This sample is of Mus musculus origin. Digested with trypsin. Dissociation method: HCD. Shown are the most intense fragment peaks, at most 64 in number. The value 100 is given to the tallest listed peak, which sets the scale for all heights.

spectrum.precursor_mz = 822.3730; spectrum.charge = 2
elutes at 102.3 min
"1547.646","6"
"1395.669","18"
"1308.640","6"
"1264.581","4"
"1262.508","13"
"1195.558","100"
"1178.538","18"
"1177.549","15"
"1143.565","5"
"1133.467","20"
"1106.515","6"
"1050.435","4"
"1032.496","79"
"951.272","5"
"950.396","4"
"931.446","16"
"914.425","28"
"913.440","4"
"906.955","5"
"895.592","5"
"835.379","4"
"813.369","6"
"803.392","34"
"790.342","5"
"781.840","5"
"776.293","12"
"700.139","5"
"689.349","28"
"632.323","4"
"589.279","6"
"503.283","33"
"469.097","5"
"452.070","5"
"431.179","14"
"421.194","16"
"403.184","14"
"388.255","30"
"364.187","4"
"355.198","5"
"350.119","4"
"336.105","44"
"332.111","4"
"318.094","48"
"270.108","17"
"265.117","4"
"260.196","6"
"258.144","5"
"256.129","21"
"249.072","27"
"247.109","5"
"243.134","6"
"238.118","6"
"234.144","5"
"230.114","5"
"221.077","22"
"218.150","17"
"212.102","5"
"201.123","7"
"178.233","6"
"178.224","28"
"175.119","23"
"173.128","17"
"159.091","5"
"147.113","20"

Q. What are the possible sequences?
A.
1. VC(+45.99)SIYTQNGEN(+0.98)GLAK	high, 99%

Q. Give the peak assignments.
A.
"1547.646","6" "?"
"1395.669","18" "y13"
"1308.640","6" "y12"
"1264.581","4" "?"
"1262.508","13" "?"
"1195.558","100" "y11"
"1178.538","18" "y11-NH3"
"1177.549","15" "y11-H2O"
"1143.565","5" "?"
"1133.467","20" "?"
"1106.515","6" "?"
"1050.435","4" "?"
"1032.496","79" "y10"
"951.272","5" "?"
"950.396","4" "?"
"931.446","16" "y9"
"914.425","28" "y9-NH3"
"913.440","4" "y9-H2O"
"906.955","5" "?"
"895.592","5" "?"
"835.379","4" "?"
"813.369","6" "precursor-H2O++"
"803.392","34" "y8"
"790.342","5" "?"
"781.840","5" "?"
"776.293","12" "?"
"700.139","5" "?"
"689.349","28" "y7"
"632.323","4" "y6"
"589.279","6" "y11-H2O++"
"503.283","33" "y5"
"469.097","5" "?"
"452.070","5" "?"
"431.179","14" "b4-H2O"
"421.194","16" "?"
"403.184","14" "?"
"388.255","30" "y4"
"364.187","4" "internal-SIY"
"355.198","5" "?"
"350.119","4" "internal-C(+45.99)SI"
"336.105","44" "b3"
"332.111","4" "internal-C(+45.99)SI-H2O"
"318.094","48" "b3-H2O"
"270.108","17" "?"
"265.117","4" "internal-YT"
"260.196","6" "?"
"258.144","5" "?"
"256.129","21" "?"
"249.072","27" "b2"
"247.109","5" "internal-YT-H2O"
"243.134","6" "?"
"238.118","6" "?"
"234.144","5" "?"
"230.114","5" "internal-TQ"
"221.077","22" "a2"
"218.150","17" "y2"
"212.102","5" "internal-TQ-H2O"
"201.123","7" "y2-NH3"
"178.233","6" "?"
"178.224","28" "?"
"175.119","23" "?"
"173.128","17" "?"
"159.091","5" "?"
"147.113","20" "y1"